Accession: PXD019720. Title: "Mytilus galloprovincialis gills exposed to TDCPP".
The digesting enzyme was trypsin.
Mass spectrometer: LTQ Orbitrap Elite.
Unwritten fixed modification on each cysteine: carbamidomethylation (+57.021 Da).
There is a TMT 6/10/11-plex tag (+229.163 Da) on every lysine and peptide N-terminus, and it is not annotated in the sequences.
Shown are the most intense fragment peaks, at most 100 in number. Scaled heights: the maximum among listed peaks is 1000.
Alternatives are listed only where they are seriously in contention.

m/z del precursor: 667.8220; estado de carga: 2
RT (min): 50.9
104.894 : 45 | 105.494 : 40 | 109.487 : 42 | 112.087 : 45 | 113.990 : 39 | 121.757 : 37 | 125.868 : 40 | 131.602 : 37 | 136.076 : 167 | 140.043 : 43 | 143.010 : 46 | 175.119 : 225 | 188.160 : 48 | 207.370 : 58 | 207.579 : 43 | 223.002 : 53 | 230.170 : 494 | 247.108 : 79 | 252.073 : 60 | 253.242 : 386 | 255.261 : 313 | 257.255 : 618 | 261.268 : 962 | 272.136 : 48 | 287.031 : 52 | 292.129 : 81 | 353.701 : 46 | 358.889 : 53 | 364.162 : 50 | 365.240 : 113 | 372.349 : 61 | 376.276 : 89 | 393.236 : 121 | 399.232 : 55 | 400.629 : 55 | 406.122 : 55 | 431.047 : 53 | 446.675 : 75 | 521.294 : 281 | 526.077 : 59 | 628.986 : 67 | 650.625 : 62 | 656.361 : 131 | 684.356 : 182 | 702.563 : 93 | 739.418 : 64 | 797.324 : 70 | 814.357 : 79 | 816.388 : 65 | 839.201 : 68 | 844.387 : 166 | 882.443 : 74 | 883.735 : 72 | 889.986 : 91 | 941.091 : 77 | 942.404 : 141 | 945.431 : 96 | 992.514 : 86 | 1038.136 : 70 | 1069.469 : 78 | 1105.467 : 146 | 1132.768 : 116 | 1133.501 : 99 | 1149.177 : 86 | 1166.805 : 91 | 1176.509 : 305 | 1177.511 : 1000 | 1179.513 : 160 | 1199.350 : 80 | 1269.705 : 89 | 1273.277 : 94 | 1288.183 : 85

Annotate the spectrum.
175.119: y1, 814.357: y6, 942.404: y7, 393.236: b1, 521.294: b2, 684.356: b3, 844.387: b4, 945.431: b5, 272.136: y2-NH3, 797.324: y6-NH3, 365.240: a1, 656.361: a3, 816.388: a4, 112.087: imm(R-NH3), 136.076: imm(Y), 230.170: intact tag

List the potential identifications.
YQYCTTNR [0.98]

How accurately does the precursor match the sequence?
Since the calculated m/z is 667.8217, the error works out to +0.5 ppm.

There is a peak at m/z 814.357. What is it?
The signal at m/z 814.357 is annotated y6: the last 6 residues (YCTTNR), charge 1+.

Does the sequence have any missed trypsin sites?
Zero missed sites.